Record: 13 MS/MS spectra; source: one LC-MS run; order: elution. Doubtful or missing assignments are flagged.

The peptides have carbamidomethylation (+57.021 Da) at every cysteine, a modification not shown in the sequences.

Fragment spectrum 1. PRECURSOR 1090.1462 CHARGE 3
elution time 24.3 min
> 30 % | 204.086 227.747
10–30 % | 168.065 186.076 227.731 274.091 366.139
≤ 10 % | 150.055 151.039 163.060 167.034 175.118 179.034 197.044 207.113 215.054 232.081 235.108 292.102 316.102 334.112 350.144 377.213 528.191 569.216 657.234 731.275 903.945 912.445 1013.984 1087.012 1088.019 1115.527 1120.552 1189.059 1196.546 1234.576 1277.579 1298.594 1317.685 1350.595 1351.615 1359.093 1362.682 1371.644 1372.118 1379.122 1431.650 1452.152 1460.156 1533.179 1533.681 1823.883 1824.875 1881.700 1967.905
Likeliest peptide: AYNSAGTGPSSAAVNVTTR with an N-glycan of about 1445 Da, composition not settled
Estimated probability: 90%
What each peak is: 175.118 (y1), 377.213 (y3), 1317.685 (y14), 235.108 (b2), 1234.576 (b14), 207.113 (a2), 168.065 (HexNAc-2H2O), 186.076 (HexNAc-H2O), 204.086 (HexNAc), 366.139 (HexHexNAc), 528.191 (Hex2HexNAc), 912.445 (Y0^2), 1013.984 (Y1^2), 1087.012 (Y1+Fuc^2), 1115.527 (Y2^2), 1196.546 (Y3^2), 1277.579 (Y4^2), 1823.883 (Y0), 1824.875 (Y0 iso1)

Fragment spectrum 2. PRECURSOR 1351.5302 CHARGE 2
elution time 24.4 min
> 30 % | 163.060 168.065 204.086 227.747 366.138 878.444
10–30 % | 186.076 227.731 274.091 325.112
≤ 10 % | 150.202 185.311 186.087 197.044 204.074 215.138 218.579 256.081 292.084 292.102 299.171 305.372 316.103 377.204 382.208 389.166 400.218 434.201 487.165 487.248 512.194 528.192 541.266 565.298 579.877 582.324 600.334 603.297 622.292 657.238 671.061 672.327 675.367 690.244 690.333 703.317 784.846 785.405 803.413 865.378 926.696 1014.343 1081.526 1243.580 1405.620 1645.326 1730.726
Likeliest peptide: ANITSLG carrying about 2027 Da of N-glycan of unsettled composition
Estimated probability: 90%
What each peak is: 377.204 (y4), 186.087 (b2), 299.171 (b3), 400.218 (b4), 487.248 (b5), 600.334 (b6), 382.208 (b4-18), 582.324 (b6-18), 168.065 (HexNAc-2H2O), 186.076 (HexNAc-H2O), 204.086 (HexNAc), 366.138 (HexHexNAc), 528.192 (Hex2HexNAc), 541.266 (Y2^2), 622.292 (Y3^2), 675.367 (Y0), 703.317 (Y4^2), 878.444 (Y1), 1081.526 (Y2), 1243.580 (Y3), 1405.620 (Y4), 215.138 (int. IT)

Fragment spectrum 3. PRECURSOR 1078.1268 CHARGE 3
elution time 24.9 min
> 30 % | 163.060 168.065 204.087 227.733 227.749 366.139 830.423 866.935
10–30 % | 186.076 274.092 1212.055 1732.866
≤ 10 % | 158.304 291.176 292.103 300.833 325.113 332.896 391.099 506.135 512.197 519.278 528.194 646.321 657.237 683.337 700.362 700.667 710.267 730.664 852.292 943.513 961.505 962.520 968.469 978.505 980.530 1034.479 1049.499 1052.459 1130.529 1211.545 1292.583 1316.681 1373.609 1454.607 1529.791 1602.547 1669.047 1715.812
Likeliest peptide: VNSSQALPVDGSEVK, glycosylated (about 1703 Da of glycan, composition uncertain)
Estimated probability: 90%
What each peak is: 519.278 (y5), 830.423 (y8), 943.513 (y9), 1316.681 (y13), 700.362 (b7), 683.337 (b7-17), 168.065 (HexNAc-2H2O), 186.076 (HexNAc-H2O), 204.087 (HexNAc), 366.139 (HexHexNAc), 528.194 (Hex2HexNAc), 866.935 (Y1^2), 968.469 (Y2^2), 1049.499 (Y3^2), 1130.529 (Y4^2), 1211.545 (Y5^2), 1529.791 (Y0), 1732.866 (Y1), 1212.055 (Y5^2 iso1)

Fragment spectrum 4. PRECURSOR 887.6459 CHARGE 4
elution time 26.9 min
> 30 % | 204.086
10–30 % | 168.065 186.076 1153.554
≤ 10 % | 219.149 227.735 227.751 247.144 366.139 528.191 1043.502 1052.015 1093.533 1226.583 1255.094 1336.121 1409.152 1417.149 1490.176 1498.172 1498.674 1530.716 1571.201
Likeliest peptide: unknown

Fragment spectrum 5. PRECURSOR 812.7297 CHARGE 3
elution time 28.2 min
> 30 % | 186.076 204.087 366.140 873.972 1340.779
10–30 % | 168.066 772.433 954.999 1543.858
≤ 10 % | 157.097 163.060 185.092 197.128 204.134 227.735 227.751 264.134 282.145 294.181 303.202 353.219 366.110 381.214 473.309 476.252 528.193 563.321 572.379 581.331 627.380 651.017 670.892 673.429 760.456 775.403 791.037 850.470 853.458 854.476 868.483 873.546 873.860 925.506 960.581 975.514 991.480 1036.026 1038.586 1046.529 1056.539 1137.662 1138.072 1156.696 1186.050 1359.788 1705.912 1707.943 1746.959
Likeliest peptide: SPPVSLSTVGIVGK plus O-linked sugar of composition HexNAc3Hex3 (+1095.397 Da), site not determined
Estimated probability: 90%
What each peak is: 204.134 (y2), 303.202 (y3), 473.309 (y5), 572.379 (y6), 673.429 (y7), 760.456 (y8), 873.546 (y9), 960.581 (y10), 1156.696 (y12), 627.380 (y13^2), 185.092 (b2), 282.145 (b3), 381.214 (b4), 581.331 (b6), 868.483 (b9), 925.506 (b10), 1038.586 (b11), 1137.662 (b12), 264.134 (b3-18), 563.321 (b6-18), 850.470 (b9-18), 157.097 (a2), 353.219 (a4), 168.066 (HexNAc-2H2O), 186.076 (HexNAc-H2O), 204.087 (HexNAc), 366.140 (HexHexNAc), 528.193 (Hex2HexNAc), 670.892 (Y0^2), 772.433 (Y1^2), 1340.779 (Y0), 1543.858 (Y1), 197.128 (int. PV), 294.181 (int. PPV)

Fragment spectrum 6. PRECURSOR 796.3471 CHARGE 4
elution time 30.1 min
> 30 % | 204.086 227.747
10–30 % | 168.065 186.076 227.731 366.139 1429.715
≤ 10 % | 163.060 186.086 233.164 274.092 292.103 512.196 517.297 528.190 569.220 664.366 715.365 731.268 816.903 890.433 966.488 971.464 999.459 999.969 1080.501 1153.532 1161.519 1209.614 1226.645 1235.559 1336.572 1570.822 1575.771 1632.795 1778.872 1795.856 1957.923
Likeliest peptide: FINSTFLEQK plus an N-glycan near 1956 Da; its composition is open
Estimated probability: 90%
What each peak is: 517.297 (y4), 664.366 (y5), 966.488 (y8), 233.164 (a2), 168.065 (HexNAc-2H2O), 186.076 (HexNAc-H2O), 204.086 (HexNAc), 366.139 (HexHexNAc), 512.196 (HexHexNAcFuc), 528.190 (Hex2HexNAc), 715.365 (Y1^2), 816.903 (Y2^2), 1226.645 (Y0), 1429.715 (Y1), 1575.771 (Y1+Fuc), 1632.795 (Y2), 1778.872 (Y2+Fuc)

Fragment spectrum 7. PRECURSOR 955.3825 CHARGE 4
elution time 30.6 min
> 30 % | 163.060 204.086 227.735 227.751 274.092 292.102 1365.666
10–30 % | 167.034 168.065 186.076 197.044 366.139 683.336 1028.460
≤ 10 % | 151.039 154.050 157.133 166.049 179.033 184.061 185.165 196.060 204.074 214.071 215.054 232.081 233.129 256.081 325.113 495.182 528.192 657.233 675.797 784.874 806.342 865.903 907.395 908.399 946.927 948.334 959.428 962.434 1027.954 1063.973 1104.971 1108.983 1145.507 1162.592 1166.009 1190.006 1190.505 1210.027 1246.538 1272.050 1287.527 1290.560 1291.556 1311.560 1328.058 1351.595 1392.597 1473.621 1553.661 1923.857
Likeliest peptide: not identified

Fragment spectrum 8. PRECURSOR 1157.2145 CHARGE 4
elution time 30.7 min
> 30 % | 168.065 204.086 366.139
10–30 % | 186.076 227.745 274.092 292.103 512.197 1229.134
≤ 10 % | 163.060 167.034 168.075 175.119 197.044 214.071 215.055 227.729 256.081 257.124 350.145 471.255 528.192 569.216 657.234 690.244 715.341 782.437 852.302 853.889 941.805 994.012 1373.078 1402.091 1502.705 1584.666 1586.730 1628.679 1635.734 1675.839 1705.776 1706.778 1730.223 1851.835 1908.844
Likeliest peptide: no confident match

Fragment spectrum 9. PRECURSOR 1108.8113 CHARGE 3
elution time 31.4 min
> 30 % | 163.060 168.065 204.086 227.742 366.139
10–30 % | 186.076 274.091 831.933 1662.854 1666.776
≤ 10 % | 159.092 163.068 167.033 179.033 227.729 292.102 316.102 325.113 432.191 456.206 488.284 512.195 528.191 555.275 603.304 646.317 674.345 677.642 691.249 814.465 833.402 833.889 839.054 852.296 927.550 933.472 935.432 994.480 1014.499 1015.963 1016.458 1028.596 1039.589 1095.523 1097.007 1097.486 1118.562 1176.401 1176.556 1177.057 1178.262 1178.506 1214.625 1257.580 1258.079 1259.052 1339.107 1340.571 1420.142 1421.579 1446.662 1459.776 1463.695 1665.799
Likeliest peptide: VSNMTLPASAEVLK carrying about 1865 Da of N-glycan of unsettled composition
Estimated probability: 90%
What each peak is: 814.465 (y8), 927.550 (y9), 1028.596 (y10), 432.191 (b4), 646.317 (b6), 168.065 (HexNAc-2H2O), 186.076 (HexNAc-H2O), 204.086 (HexNAc), 366.139 (HexHexNAc), 528.191 (Hex2HexNAc), 831.933 (Y1^2), 933.472 (Y2^2), 1014.499 (Y3^2), 1095.523 (Y4^2), 1176.556 (Y5^2), 1459.776 (Y0), 1662.854 (Y1), 456.206 (int. PASAE), 555.275 (int. PASAEV), 1177.057 (Y5^2 iso1)

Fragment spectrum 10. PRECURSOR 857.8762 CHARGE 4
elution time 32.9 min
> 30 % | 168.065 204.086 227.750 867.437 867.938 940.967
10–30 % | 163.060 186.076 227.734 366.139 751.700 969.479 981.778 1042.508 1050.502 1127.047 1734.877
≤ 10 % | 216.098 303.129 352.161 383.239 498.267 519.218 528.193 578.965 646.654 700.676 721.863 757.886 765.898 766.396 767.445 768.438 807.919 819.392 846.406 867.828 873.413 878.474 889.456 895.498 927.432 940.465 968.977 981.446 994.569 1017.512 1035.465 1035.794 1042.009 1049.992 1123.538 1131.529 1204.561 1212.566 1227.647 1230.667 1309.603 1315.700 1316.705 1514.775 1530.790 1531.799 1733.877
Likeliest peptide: TNSSFVQGLVDHVK carrying about 1898 Da of N-glycan of unsettled composition
Estimated probability: 90%
What each peak is: 383.239 (y3), 498.267 (y4), 767.445 (y7), 895.498 (y8), 994.569 (y9), 1315.700 (y12), 216.098 (b2), 303.129 (b3), 878.474 (y8-17), 519.218 (b5-18), 1131.529 (b11-17), 168.065 (HexNAc-2H2O), 186.076 (HexNAc-H2O), 204.086 (HexNAc), 366.139 (HexHexNAc), 528.193 (Hex2HexNAc), 765.898 (Y0^2), 867.437 (Y1^2), 940.465 (Y1+Fuc^2), 968.977 (Y2^2), 1042.009 (Y2+Fuc^2), 1049.992 (Y3^2), 1530.790 (Y0), 1733.877 (Y1), 352.161 (int. VDH), 1050.502 (Y3^2 iso1), 1316.705 (y12 iso1)

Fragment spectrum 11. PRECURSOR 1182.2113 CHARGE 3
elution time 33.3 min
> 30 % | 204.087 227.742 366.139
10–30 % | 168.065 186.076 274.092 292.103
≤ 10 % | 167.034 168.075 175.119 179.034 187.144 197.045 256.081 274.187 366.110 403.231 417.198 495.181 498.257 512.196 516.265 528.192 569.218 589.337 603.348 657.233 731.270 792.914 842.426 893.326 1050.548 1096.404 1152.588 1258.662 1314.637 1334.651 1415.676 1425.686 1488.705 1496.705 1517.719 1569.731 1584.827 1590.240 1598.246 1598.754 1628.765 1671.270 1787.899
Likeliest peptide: not identified

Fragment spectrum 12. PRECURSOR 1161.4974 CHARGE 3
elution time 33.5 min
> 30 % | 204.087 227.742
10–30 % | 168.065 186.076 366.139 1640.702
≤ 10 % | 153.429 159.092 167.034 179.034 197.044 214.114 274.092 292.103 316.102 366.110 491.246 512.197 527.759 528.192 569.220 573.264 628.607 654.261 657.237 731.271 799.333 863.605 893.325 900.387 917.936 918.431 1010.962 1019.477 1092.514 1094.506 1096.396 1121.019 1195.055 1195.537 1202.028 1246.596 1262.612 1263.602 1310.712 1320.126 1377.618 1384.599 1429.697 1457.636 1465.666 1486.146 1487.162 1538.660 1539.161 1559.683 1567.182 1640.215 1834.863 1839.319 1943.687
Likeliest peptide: IGTWDPASGLNMTESQK carrying about 1648 Da of N-glycan of unsettled composition
Estimated probability: 90%
What each peak is: 491.246 (y4), 1094.506 (y10), 1262.612 (y12), 1377.618 (y13), 573.264 (b5), 168.065 (HexNAc-2H2O), 186.076 (HexNAc-H2O), 204.087 (HexNAc), 366.139 (HexHexNAc), 512.197 (HexHexNAcFuc), 528.192 (Hex2HexNAc), 917.936 (Y0^2), 1019.477 (Y1^2), 1092.514 (Y1+Fuc^2), 1121.019 (Y2^2), 1202.028 (Y3^2), 1834.863 (Y0), 159.092 (imm. W), 918.431 (Y0^2 iso1)

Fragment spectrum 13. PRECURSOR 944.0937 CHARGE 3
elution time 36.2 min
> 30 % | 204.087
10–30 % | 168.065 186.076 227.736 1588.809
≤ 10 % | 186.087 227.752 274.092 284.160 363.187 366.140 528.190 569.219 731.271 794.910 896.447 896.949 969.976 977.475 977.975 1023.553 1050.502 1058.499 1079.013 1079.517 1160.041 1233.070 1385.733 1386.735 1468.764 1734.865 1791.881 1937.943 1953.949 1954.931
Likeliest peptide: no reliable match

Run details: Proteolysis: trypsin. Which fragmentation method? HCD.